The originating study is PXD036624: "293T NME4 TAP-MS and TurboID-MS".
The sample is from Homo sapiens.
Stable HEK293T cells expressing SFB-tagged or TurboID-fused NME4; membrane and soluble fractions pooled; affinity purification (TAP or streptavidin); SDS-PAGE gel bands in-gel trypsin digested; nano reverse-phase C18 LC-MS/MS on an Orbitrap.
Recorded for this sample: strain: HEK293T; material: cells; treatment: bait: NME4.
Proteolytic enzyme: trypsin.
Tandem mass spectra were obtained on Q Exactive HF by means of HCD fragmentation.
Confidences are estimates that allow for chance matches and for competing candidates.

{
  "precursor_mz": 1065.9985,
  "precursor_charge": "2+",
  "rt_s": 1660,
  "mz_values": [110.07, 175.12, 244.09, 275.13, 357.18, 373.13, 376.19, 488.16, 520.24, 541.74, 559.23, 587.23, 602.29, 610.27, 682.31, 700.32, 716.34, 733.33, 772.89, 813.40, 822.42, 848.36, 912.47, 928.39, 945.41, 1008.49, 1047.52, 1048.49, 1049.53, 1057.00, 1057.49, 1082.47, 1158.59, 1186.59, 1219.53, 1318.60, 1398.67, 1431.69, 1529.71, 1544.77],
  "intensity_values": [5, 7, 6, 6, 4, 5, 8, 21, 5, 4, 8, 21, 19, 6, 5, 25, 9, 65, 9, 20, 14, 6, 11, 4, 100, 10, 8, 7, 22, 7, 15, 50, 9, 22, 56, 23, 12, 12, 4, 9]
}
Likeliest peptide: DEQDVLLVHHPDMPENSR
Estimated confidence: firm
Modified residues: none
Chemical formula: C89H139N27O32S
Calculated mass: 2129.9800 Da
Precursor mass error: +1.1 ppm
Matched intensity: 96%
Cleavages seen: 14 of 17
Source protein: GTPase Era, mitochondrial (ERAL1, O75616)
Species: Homo sapiens
Order not fixed by the main ion series: E2-Q3, P14-E15, N16-S17
Assignments: y1 = 175.12, y3 = 376.19, y5 = 602.29, y6 = 733.33, y7 = 848.36, y8 = 945.41, y9 = 1082.47, y9++ = 541.74, y10 = 1219.53, y10++ = 610.27, y11 = 1318.60, y12 = 1431.69, y12++ = 716.34, y13 = 1544.77, y13++ = 772.89, y14++ = 822.42, y17++ = 1008.49, b3 = 373.13, b4 = 488.16, b5 = 587.23, b6 = 700.32, b7 = 813.40, b8 = 912.47, b9 = 1049.53, b10 = 1186.59, b12 = 1398.67, b13 = 1529.71, y8-NH3 = 928.39, b6-H2O = 682.31, a5 = 559.23, a10 = 1158.59, prec-H2O++ = 1057.00, prec-NH3++ = 1057.49, int QD = 244.09, int HH = 275.13, Imm-H = 110.07